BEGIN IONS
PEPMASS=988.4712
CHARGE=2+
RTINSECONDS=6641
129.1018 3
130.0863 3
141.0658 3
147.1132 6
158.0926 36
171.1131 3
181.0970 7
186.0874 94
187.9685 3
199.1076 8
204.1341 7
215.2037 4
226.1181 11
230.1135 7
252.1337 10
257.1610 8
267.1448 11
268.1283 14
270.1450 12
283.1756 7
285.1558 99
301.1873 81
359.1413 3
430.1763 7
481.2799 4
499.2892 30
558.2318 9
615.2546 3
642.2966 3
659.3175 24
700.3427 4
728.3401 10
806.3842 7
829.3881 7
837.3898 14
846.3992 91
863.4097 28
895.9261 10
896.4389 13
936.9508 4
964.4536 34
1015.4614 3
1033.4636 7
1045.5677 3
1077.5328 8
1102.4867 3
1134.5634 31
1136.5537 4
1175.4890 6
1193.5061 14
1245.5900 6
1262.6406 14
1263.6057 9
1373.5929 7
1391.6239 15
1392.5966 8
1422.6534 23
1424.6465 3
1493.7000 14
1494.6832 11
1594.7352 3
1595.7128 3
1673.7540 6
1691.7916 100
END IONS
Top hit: NAVPTAC[+57.0215]QGLTGFC[+57.0215]PTPGK
Probability: 0.99
Mods: carbamidomethylation on C7 and carbamidomethylation on C14 | Chemical formula: C84H134N24O27S2 | Monoisotopic mass: 1974.9292 Da | Matched intensity: 83% | Backbone bonds with an ion: 15 of 18 | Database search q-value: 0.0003 | Neutral mass: 1974.928 Da
Assigned peaks:
m/z 129.10: y1-H2O
m/z 130.09: y1-NH3
m/z 147.11: y1
m/z 158.09: a2
m/z 171.11: int. AV
m/z 181.10: int. PT-H2O
m/z 186.09: b2
m/z 199.11: int. PT
m/z 204.13: y2
m/z 252.13: int. PTA-H2O
m/z 257.16: a3
m/z 267.14: b3-H2O
m/z 268.13: b3-NH3
m/z 270.15: int. PTA
m/z 283.18: y3-H2O
m/z 285.16: b3
m/z 301.19: y3
m/z 359.14: int. C[+57.0215]PT
m/z 430.18: int. PTAC[+57.0215]
m/z 481.28: y5-H2O
m/z 499.29: y5
m/z 558.23: int. PTAC[+57.0215]Q
m/z 615.25: int. PTAC[+57.0215]QG
m/z 642.30: y6-NH3
m/z 659.32: y6
m/z 806.38: y7
m/z 837.39: y16-H2O 2+
m/z 846.40: y16 2+
m/z 863.41: y8
m/z 895.93: y17 2+
m/z 964.45: y9
m/z 1077.53: y10
m/z 1134.56: y11
m/z 1245.59: y12-NH3
m/z 1422.65: y13
m/z 1493.70: y14
m/z 1594.74: y15
m/z 1691.79: y16

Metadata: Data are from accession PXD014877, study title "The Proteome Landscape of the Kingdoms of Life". Sample conditions: organism: Gallus gallus; fraction: high-pH fraction 7. Peptides were generated by digestion with trypsin. How were the spectra acquired? On Q Exactive, using HCD.